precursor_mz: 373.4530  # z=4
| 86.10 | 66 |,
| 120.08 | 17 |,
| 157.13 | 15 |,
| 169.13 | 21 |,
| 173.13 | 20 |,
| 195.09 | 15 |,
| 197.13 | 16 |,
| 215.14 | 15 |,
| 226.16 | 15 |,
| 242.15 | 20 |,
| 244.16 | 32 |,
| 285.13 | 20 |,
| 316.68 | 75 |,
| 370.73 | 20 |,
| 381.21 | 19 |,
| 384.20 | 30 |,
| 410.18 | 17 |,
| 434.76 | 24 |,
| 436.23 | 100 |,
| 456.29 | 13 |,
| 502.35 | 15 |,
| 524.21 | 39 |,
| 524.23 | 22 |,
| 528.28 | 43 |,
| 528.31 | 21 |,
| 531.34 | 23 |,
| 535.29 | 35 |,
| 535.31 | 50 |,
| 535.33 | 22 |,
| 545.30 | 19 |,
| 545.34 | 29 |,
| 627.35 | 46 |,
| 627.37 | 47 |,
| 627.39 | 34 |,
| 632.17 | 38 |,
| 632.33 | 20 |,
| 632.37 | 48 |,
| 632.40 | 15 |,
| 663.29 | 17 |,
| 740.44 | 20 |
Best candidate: GHNTNVGAIVFHPK
Est. probability: 0.99
Modified residues: none
Theoretical neutral mass: 1489.7790 Da
Mass error: +2.6 ppm
Backbone bonds with an ion: 8 of 13
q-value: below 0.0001
From protein: U4/U6 small nuclear ribonucleoprotein Prp4 (PRPF4, O43172)
Protein positions: 271-284
Precursor neutral mass: 1489.783 Da
Peak labels:
86.10 → imm(L/I)
627.37 → y5
528.28 → y4
524.21 → b5
244.16 → y2
384.20 → int. VFH
434.76 → y8++
740.44 → y6
370.73 → y6++
242.15 → int. GAI
120.08 → imm(F)
410.18 → b4
663.29 → b7-NH3
226.16 → y2-H2O
195.09 → b2

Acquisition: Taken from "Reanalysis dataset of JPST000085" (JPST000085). Sample: Homo sapiens. Sample details: strain: 585A1 induced pluripotent stem cell line; material: cells. Protein cleavage by trypsin. The data come from TripleTOF 5600.